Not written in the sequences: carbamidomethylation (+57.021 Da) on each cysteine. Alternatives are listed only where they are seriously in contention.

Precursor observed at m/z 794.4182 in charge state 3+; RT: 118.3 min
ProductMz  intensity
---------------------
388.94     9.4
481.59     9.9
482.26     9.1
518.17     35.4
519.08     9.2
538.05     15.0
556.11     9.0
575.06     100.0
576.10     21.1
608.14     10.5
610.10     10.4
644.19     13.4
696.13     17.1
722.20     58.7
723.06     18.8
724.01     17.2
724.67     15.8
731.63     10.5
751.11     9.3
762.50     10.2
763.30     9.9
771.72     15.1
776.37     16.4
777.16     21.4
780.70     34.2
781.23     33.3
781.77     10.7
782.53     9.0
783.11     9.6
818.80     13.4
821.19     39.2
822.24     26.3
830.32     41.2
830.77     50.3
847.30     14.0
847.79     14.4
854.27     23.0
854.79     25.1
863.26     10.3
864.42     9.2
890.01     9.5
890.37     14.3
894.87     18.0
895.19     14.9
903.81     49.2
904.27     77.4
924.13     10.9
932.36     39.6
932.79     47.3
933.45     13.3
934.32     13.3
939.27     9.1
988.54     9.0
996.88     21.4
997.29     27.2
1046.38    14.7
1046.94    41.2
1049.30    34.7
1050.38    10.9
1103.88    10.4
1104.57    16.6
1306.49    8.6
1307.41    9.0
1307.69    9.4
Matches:
  GHQLADVAAVLGSLDIVFGEVDR (confidence 0.99)
PTMs: none
Molecular formula: C105H169N29O34
Calculated monoisotopic mass: 2380.2387 Da
Backbone bonds with an ion: 13 of 22
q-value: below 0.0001
Assignments:
y3: 388.94
b10++: 481.59
y4: 518.17
y4 isotope: 519.08
b11++: 538.05
y5: 575.06
y5 isotope: 576.10
b13++: 610.10
y6: 722.20
y6 isotope: 723.06
b15++: 724.67
b16-H2O++: 771.72
b16++: 780.70
y7: 821.19
y7 isotope: 822.24
b17++: 830.32
b9: 863.26
b18-H2O++: 894.87
b18++: 904.27
b19++: 932.79
y8: 934.32
b20++: 996.88
b21++: 1046.94
y9: 1049.30
y9 isotope: 1050.38
b22++: 1103.88
y12: 1306.49

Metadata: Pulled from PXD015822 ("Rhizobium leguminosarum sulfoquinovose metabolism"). Sample origin: Rhizobium cf. leguminosarum. Proteolytic enzyme: trypsin. Setup: LTQ Orbitrap Elite, CID. Fragment tolerance: 0.5 m/z.